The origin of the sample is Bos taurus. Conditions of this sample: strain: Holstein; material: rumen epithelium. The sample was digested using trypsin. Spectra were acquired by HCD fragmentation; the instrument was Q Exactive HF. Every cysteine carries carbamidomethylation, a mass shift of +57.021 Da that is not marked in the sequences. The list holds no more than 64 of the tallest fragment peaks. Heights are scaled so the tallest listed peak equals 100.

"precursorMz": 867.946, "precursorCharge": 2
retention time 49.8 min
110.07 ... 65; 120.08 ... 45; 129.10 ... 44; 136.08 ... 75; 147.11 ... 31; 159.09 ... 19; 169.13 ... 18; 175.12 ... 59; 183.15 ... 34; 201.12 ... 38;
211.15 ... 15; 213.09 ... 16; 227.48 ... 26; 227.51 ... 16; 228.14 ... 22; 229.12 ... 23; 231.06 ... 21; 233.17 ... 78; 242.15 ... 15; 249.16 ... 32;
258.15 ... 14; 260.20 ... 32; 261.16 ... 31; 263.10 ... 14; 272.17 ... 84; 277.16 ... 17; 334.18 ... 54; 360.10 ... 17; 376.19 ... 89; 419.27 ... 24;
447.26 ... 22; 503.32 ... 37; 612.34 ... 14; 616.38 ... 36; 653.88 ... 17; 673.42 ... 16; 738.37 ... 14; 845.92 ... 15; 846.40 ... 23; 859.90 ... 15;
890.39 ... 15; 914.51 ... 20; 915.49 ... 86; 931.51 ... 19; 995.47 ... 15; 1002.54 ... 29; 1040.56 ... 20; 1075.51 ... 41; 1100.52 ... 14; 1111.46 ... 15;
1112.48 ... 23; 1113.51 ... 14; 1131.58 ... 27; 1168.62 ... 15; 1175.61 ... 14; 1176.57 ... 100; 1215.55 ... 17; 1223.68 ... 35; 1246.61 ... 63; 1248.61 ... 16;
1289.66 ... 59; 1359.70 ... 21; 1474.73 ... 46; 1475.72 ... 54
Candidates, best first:
1. IFDIDEAEEGIKDLK [secure, 99%]
Formula: C77H123N17O28 | Matched intensity: 30% | Cleavages seen: 10 of 14 | From protein: Eukaryotic translation initiation factor 2 subunit 2 (EIF2S2, Q5E9D0) | Residues: 88-102 | Order taken from the database: I1-F2, G10-I11, K12-D13
Annotation: immonium F at 120.08, y1-18 at 129.10, y1 at 147.11, a2 at 233.17, y2 at 260.20, b2 at 261.16, b3 at 376.19, y4 at 503.32, y6 at 673.42, y8 at 931.51, y9 at 1002.54, y10 at 1131.58, y11 at 1246.61, y12 at 1359.70, y13 at 1474.73